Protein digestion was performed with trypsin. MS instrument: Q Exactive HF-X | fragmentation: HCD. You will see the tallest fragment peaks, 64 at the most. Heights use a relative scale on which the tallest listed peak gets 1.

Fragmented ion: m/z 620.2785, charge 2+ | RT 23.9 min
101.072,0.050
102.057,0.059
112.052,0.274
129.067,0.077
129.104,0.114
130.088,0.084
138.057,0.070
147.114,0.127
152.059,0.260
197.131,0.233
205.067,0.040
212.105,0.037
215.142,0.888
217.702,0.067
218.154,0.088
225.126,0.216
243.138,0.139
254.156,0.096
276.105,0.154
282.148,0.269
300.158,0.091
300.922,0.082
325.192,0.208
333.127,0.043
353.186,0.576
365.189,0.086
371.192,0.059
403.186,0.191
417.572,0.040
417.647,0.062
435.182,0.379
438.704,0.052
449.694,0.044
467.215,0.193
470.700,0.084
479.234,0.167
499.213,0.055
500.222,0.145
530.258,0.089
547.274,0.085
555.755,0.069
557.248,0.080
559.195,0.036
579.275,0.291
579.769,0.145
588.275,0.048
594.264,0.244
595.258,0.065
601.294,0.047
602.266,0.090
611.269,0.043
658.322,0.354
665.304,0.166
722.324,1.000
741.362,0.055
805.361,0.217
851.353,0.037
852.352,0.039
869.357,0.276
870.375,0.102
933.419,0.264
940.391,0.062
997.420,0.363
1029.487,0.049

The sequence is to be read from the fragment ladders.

At charge 2+, a precursor m/z of 620.2785 gives a neutral mass of 1238.542 Da.

From the C-terminus, the y series, with water plus one proton (19.018) as its origin:
y1 147.114: +128.096 = K
y2 218.154: +71.040 = A
y3 365.189: +147.035 = M(+15.99)
y4 479.234: +114.045 = N
y5 594.264: +115.030 = D
y6 665.304: +71.040 = A
y7 722.324: +57.020 = G
y8 869.357: +147.033 = M(+15.99)
y9 940.391: +71.034 = A
y10 997.420: +57.029 = G
Last y ion to whole peptide (MH+): 242.13 = possibly E + L/I, or K + N

b ions, from the N-terminus, starting at a proton (1.007):
b2 243.138: +242.131 = possibly E + L/I, or K + N
b3 300.158: +57.020 = G
b4 371.192: +71.034 = A

What the steps support is <242.131>GAM(+15.99)GADNM(+15.99)AK; they leave the rest open.

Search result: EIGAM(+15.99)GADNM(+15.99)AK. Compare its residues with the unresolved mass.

242.131: EI, 242.127 by calculation
The whole peptide comes to 1238.527 Da, against 1238.542 measured.

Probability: 99%
What each peak is: 147.114 -> y1, 218.154 -> y2, 365.189 -> y3, 479.234 -> y4, 594.264 -> y5, 665.304 -> y6, 722.324 -> y7, 869.357 -> y8, 435.182 -> y8^2, 940.391 -> y9, 470.700 -> y9^2, 997.420 -> y10, 499.213 -> y10^2, 555.755 -> y11^2, 243.138 -> b2, 300.158 -> b3, 371.192 -> b4, 129.104 -> y1-H2O, 130.088 -> y1-NH3, 658.322 -> y7-CH4SO, 805.361 -> y8-CH4SO, 851.353 -> y8-H2O, 403.186 -> y8-CH4SO^2, 438.704 -> y9-CH4SO^2, 933.419 -> y10-CH4SO, 467.215 -> y10-CH4SO^2, 225.126 -> b2-H2O, 282.148 -> b3-H2O, 353.186 -> b4-H2O, 500.222 -> b5-H2O, 557.248 -> b6-H2O, 102.057 -> a1, 215.142 -> a2, 588.275 -> precursor-CH4SO^2, 611.269 -> precursor-H2O^2, 101.072 -> int(GA-CO), 129.067 -> int(GA), 205.067 -> int(M(+15.99)G), 276.105 -> int(GAM(+15.99)), 333.127 -> int(NM(+15.99)A), 852.352 -> y8-H2O M+1